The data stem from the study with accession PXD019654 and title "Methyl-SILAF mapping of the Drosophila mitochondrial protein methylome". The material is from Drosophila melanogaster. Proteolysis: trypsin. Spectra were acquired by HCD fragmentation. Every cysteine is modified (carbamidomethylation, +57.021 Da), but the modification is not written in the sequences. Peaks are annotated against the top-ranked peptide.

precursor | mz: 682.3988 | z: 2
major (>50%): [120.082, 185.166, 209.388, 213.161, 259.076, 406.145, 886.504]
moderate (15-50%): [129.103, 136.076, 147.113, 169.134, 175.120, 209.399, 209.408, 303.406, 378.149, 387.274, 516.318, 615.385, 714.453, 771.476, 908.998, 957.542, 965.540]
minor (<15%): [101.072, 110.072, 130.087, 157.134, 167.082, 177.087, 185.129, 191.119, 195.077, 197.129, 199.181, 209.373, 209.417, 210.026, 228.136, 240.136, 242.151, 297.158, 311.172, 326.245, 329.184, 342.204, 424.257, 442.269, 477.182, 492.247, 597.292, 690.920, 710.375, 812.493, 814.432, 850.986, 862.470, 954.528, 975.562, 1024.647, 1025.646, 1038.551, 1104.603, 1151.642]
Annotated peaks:
ion	m/z
y2+	177.087
y5+	597.292
y6+	710.375
y10+	1038.551
y11+	1151.642
b2+	213.161
b3+	326.245
b10+	1024.647
a2+	185.166
Y immonium	136.076
b10+ M+1	1025.646
What it could be:
- LVIAGSILKEYAS (prob. 0.99)
Modified residues: none
Formula: C63H106N14O19
Precursor mass error: +5.3 ppm
Matched intensity: 17%
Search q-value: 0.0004
Source protein: Short-chain specific acyl-CoA dehydrogenase, mitochondrial (Arc42, Q9VDT1)
Protein's organism: Drosophila melanogaster
Observed mass: 1362.783 Da